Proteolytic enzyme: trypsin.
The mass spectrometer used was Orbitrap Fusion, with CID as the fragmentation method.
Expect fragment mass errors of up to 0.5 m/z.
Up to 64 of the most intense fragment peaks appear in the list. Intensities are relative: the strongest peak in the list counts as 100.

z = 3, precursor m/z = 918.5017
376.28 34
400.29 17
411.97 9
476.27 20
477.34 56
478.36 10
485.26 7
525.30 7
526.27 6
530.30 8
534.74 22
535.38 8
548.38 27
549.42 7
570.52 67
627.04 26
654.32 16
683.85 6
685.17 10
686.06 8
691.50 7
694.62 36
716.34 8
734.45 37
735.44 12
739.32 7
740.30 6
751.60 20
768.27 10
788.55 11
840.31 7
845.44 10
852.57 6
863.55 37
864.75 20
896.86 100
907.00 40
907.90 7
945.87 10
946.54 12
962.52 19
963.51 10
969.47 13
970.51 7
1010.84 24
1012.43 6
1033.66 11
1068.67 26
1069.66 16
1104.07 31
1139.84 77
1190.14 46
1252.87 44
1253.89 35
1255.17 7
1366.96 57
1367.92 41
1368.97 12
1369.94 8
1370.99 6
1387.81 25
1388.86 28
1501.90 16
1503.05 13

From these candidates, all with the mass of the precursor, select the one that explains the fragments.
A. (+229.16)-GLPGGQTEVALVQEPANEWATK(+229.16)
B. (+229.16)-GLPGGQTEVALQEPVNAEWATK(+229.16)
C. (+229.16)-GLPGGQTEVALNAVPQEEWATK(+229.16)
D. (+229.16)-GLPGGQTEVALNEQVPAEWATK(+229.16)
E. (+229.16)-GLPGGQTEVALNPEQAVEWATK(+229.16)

The answer is E.

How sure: 99%
What each peak is:
- 896.86: b16^2
- 570.52: b10^2
- 1366.96: b12
- 477.34: y2
- 1252.87: b11
- 1367.92: b12 13C
- 863.55: y5
- 734.45: y4
- 694.62: y10^2
- 1253.89: b11 13C
- 376.28: y1
- 1104.07: b19^2
- 1388.86: y10 13C
- 548.38: y3
- 1068.67: b9
- 627.04: b11^2
- 1387.81: y10
- 1010.84: b18^2
- 751.60: y11^2
- 864.75: y5 13C
- 962.52: y6
- 400.29: b2
- 1069.66: b9 13C
- 1501.90: y11
- 969.47: b8
- 1503.05: y11 13C
- 735.44: y4 13C
- 1033.66: y7
- 845.44: y5-18
- 478.36: y2 13C
- 963.51: y6 13C
- 970.51: b8 13C
- 549.42: y3 13C
- 683.85: b12^2